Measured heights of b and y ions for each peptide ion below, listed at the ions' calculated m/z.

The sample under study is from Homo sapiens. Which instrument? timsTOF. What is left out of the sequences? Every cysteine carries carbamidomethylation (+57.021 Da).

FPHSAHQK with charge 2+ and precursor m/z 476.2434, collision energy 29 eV
412.230 222 y3
469.219 405 b4
483.267 999 y4
570.299 803 y5
677.315 274 b6
707.358 653 y6

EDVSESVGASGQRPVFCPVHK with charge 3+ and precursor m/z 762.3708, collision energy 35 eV
344.145 615 b3
634.340 900 y10²⁺
662.851 966 y11²⁺
706.367 670 y12²⁺
770.396 779 y14²⁺
819.930 472 y15²⁺
863.446 637 y16²⁺
927.968 999 y17²⁺
971.484 823 y18²⁺

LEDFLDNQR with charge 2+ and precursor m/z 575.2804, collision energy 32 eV
243.134 380 b2
358.161 324 b3
417.220 331 y3
532.247 492 y4
645.331 999 y5
792.400 859 y6
907.427 77 y7
1036.469 584 y8

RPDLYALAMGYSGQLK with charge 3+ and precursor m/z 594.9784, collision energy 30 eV
415.232 460 b7²⁺
445.277 260 y4
482.272 186 b4
532.309 377 y5
645.336 392 b5
695.372 529 y6
716.373 299 b6
752.394 999 y7
829.457 313 b7
883.434 260 y8
900.494 607 b8
954.471 157 y9
1138.593 245 y11

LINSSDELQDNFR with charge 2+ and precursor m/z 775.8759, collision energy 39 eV
551.257 601 y4
679.316 795 y5
759.352 863 b7
792.400 485 y6
921.442 621 y7
1036.469 805 y8
1123.501 417 y9
1210.533 330 y10
1324.576 999 y11

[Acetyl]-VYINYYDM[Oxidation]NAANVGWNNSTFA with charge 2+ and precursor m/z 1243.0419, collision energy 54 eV
532.277 999 b4
539.246 496 y5
653.289 411 y6
839.368 327 y7
896.390 431 y8
995.458 274 y9
1109.501 379 y10

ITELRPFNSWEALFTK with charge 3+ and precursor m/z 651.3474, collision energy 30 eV
344.182 492 b3
395.229 408 y3
508.313 267 y4
579.350 408 y5
613.367 324 b5
670.338 300 y11²⁺
708.393 385 y6
710.420 263 b6
748.388 413 y12²⁺
804.930 464 y13²⁺
869.452 408 y14²⁺
894.472 305 y7
919.975 999 y15²⁺
971.531 183 b8
981.504 394 y8

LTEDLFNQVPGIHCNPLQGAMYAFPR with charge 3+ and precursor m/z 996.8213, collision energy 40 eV
344.182 539 b3
419.240 670 y3
459.209 598 b4
490.277 361 y4
572.293 197 b5
625.821 342 y11²⁺
653.341 322 y5
719.361 302 b6
784.381 348 y6
833.404 361 b7
912.440 315 y8
916.440 447 y16²⁺
961.463 322 b8
964.967 999 y17²⁺
1014.501 204 y18²⁺
1060.531 302 b9
1103.042 197 b20²⁺
1135.552 368 y20²⁺
1209.086 473 y21²⁺
1250.093 500 b22²⁺
1250.635 315 y11

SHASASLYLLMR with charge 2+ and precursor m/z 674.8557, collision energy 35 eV
296.135 999 b3
383.167 673 b4
454.204 901 b5
654.321 402 b7
695.391 608 y5
808.475 803 y6
895.507 510 y7
966.544 402 y8
1053.576 630 y9
1124.613 228 y10